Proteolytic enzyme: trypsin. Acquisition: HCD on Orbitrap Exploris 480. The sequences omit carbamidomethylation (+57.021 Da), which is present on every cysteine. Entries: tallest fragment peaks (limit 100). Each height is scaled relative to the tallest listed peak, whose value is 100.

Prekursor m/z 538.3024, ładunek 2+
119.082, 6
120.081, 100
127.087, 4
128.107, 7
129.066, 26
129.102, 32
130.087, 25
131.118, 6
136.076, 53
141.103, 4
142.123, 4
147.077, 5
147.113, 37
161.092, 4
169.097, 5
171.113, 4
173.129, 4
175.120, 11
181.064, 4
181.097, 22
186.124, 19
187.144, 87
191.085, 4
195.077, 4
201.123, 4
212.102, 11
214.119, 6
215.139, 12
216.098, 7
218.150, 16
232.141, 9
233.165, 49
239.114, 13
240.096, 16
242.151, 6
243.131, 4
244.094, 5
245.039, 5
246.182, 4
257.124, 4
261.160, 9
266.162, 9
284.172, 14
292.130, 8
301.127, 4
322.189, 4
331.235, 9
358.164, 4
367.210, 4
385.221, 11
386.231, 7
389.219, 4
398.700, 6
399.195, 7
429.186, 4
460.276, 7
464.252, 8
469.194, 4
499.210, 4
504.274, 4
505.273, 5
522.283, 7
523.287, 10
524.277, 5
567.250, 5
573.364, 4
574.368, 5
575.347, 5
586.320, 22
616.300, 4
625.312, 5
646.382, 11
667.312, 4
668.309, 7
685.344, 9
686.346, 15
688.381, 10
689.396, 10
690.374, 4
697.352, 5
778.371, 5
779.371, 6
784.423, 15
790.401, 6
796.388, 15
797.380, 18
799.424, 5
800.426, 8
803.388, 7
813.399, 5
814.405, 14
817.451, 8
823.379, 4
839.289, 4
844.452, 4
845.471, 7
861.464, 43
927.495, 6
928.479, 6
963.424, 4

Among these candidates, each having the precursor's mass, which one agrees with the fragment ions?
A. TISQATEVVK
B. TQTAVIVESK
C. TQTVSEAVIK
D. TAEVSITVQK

A

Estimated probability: 0.95
Peak labels: 129.102 y1-18 | 130.087 y1-17 | 147.113 y1 | 187.144 a2 | 215.139 b2 | 246.182 y2 | 575.347 y5 | 646.382 y6 | 813.399 b8-17 | 844.452 y8-17 | 861.464 y8